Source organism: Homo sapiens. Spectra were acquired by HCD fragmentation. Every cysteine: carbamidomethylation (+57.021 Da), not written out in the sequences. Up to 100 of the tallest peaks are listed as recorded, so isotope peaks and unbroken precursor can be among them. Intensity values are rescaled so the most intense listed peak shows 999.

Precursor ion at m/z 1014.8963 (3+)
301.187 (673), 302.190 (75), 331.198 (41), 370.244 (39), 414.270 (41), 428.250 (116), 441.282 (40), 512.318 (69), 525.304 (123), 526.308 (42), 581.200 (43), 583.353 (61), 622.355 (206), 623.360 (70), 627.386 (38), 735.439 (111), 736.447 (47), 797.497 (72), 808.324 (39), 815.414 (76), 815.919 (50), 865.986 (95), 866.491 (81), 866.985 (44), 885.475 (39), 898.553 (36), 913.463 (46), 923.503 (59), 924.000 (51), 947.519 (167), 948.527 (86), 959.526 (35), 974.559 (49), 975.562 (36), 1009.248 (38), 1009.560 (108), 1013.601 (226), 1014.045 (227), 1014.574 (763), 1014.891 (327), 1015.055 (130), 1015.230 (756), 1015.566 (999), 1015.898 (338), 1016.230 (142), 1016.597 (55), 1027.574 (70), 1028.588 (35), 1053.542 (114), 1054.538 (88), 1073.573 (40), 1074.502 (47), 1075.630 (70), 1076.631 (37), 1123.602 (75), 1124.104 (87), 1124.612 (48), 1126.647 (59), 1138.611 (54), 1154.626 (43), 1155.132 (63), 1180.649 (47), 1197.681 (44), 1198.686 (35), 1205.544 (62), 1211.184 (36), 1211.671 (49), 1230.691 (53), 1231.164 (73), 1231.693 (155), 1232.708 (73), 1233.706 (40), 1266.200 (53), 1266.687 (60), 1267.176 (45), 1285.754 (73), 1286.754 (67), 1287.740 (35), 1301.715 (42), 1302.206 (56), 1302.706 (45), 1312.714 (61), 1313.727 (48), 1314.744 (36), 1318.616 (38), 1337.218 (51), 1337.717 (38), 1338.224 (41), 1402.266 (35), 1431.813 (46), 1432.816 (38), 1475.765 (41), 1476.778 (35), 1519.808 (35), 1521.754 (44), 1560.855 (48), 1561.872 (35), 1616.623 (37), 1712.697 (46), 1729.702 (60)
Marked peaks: 331.20 y3, 428.25 y4, 525.30 y5, 622.36 y6, 735.44 y7, 947.52 y9, 1075.63 y10, 1231.69 y12, 1431.81 y14, 1560.86 y15, 865.99 y17++, 923.50 y18++, 1123.60 y22++, 1266.20 y25++, 1301.72 y26++, 1337.22 y27++, 370.24 b3, 441.28 b4, 512.32 b5, 583.35 b6, 797.50 b8, 1027.57 b10, 1126.65 b11, 1197.68 b12, 1312.71 b13, 1154.63 b23++, 1211.18 b24++, 1009.56 b10-H2O, 1014.89 p+++, 526.31 y5 isotope, 623.36 y6 isotope, 736.45 y7 isotope, 866.49 y17++ isotope, 866.99 y17++ 2nd isotope, 924.00 y18++ isotope, 948.53 y9 isotope, 1015.23 p+++ isotope, 1015.57 p+++ 2nd isotope, 1015.90 p+++ 3rd isotope, 1076.63 y10 isotope, 1124.10 y22++ isotope, 1124.61 y22++ 2nd isotope, 1155.13 b23++ isotope, 1198.69 b12 isotope, 1302.21 y26++ isotope, 1302.71 y26++ 2nd isotope, 1313.73 b13 isotope, 1337.72 y27++ isotope, 1338.22 y27++ 2nd isotope, 1432.82 y14 isotope
Peptide matches:
- KLQAAATLTEVAN[Deamidated]GIESLGVKPDLPPPPSK | 0.99
Mods: deamidation on N13 | Molecular formula: C136H228N34O44 | Precursor mass error: +0.7 ppm | Cleavages seen: 19 of 29 | Species: Homo sapiens